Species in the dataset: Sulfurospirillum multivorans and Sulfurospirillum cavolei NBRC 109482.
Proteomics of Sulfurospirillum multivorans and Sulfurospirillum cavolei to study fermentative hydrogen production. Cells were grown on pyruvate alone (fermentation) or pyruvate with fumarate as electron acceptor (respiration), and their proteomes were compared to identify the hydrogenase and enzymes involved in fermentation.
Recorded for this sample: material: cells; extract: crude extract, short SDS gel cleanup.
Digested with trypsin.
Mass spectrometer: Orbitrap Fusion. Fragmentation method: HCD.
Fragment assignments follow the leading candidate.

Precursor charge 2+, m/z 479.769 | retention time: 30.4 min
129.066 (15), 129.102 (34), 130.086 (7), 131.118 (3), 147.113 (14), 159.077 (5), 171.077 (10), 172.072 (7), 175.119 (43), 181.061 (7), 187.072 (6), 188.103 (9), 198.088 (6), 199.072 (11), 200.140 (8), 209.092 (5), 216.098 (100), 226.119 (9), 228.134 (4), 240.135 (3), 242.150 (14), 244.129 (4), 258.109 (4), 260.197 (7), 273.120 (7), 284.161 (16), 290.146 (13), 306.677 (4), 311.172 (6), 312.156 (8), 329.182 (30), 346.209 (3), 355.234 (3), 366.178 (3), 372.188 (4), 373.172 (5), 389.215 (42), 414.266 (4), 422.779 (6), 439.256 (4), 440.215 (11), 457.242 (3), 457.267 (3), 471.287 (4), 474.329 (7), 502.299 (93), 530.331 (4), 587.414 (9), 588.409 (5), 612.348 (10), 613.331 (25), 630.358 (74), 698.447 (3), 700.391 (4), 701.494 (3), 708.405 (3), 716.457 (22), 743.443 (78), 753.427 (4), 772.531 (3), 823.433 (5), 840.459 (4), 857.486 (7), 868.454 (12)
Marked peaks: y1 175.119 | y2 290.146 | y3 389.215 | y4 502.299 | y5 630.358 | y6 743.443 | y7 857.486 | b2 216.098 | b3 329.182 | b4 457.242 | y2-NH3 273.120 | y3-NH3 372.188 | y5-H2O 612.348 | y5-NH3 613.331 | y5-H2O^2+ 306.677 | y7-NH3 840.459 | b2-H2O 198.088 | b2-NH3 199.072 | b3-H2O 311.172 | b3-NH3 312.156 | b4-NH3 440.215 | a2 188.103 | int NL-CO 200.140 | int NL 228.134 | int LQ 242.150 | int LQI 355.234
ID: TNLQIVDR (confidence 0.99)
Molecular formula: C40H71N13O14
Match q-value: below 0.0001
From protein: dTDP-glucose 4,6-dehydratase (rfbB2, A0AA86AP28)
Residues: 261-268
Likely co-fragmented peptide: DAALSIIKK (2+, m/z 479.80): y1 147.113 | b2 187.072 | b3 258.109 | y5 588.409 | y6 701.494 | y7 772.531